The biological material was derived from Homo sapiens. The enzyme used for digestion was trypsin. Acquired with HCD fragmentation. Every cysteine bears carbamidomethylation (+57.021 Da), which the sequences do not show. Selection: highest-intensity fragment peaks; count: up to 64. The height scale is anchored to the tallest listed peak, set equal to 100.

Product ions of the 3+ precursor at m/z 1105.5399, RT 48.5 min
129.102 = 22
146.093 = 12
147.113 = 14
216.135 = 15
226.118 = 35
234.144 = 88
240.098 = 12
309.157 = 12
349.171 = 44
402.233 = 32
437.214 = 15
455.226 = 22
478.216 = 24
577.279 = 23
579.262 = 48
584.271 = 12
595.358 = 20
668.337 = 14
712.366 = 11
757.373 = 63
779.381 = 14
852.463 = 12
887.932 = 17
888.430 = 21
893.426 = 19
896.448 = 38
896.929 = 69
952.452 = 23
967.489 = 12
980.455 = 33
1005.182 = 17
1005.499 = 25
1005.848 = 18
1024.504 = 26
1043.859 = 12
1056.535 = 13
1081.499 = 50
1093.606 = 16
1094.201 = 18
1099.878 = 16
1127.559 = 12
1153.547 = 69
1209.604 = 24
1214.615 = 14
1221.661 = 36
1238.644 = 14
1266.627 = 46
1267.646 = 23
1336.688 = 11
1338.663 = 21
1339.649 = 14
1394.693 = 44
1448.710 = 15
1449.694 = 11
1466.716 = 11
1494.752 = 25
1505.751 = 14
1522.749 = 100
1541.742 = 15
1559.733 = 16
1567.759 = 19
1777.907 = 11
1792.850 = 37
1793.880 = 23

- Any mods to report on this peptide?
  Modifications to report: none.

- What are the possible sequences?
  ADDPLRLDQELQQPQTQEKTSNSLTEDSK
P(correct): 99%

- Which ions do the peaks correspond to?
  b13 at 1522.749; y2 at 234.144; b10 at 1153.547; y16^2 at 896.929; y10 at 1081.499; y5 at 579.262; b11 at 1266.627; b12 at 1394.693; y3 at 349.171; b8 at 896.448; y16 at 1792.850; int. QP at 226.118; y9 at 980.455; b9 at 1024.504; a13 at 1494.752; y11 at 1209.604; y4 at 478.216; b10^2 at 577.279; y17-NH3^2 at 952.452; y1-H2O at 129.102; int. QPQT at 455.226; y16-NH3^2 at 888.430; int. PLRLD at 595.358; y8 at 893.426; y14 at 1567.759; y16-H2O^2 at 887.932; prec-NH3^3 at 1099.878; y13-H2O at 1448.710; y2-H2O at 216.135; b6 at 668.337; y1 at 147.113; a11 at 1238.644; y7 at 779.381; int. PQTQE at 584.271; y13 at 1466.716; y13-NH3 at 1449.694; int. PQTQEK at 712.366

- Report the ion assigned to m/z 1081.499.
  m/z: 1081.499 | Ion: y10 | Description: the last 10 residues (TSNSLTEDSK), charge 1+